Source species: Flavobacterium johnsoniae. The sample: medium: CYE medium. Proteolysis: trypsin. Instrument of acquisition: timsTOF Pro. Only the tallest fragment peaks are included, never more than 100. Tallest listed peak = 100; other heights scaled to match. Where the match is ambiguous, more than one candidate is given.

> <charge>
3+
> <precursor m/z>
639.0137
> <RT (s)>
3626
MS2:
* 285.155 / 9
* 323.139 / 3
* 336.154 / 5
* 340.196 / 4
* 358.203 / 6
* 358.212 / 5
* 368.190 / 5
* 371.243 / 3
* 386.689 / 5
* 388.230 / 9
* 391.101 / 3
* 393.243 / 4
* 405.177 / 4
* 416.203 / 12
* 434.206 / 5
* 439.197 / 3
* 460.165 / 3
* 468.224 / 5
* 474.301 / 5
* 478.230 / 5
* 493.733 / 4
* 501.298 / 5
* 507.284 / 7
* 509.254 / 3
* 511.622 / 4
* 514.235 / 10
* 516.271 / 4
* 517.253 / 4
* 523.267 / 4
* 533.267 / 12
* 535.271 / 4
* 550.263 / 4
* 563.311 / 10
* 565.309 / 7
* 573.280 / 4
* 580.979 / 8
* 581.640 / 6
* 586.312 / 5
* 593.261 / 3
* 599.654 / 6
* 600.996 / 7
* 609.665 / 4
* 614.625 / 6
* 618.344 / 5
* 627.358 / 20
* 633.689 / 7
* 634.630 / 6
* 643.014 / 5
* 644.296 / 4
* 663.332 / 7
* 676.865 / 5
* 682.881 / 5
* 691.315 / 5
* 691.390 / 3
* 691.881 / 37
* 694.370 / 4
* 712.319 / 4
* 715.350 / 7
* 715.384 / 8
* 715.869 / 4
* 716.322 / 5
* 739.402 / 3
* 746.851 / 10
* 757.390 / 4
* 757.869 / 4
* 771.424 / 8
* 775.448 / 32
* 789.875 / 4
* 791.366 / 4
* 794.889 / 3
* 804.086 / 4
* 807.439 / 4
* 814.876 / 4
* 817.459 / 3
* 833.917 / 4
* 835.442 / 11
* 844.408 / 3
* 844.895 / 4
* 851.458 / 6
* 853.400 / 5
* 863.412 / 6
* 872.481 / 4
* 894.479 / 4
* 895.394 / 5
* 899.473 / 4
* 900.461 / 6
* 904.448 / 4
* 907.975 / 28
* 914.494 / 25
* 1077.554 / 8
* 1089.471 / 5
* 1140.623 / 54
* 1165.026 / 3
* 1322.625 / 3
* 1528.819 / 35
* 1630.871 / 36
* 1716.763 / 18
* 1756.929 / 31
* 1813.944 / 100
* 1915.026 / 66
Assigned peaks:
1140.62  y9
627.36  y10++ +I
691.88  y11++ +Q(deam)
1630.87  y13 +TF
851.46  y14++ +A
285.16  b4
533.27  b6 +TF
682.88  y11-H2O++
899.47  y16-H2O++
368.19  b5-H2O
644.30  b7-H2O
757.39  b8-H2O
1915.03  p
Proposed sequence: VGGATFQ(deam)IPMQIRPDRK (prob. 0.55); else VGGATFQIPMQIRPDRK picked at isotope +1 (prob. 0.10)
Measured neutral mass: 1914.019 Da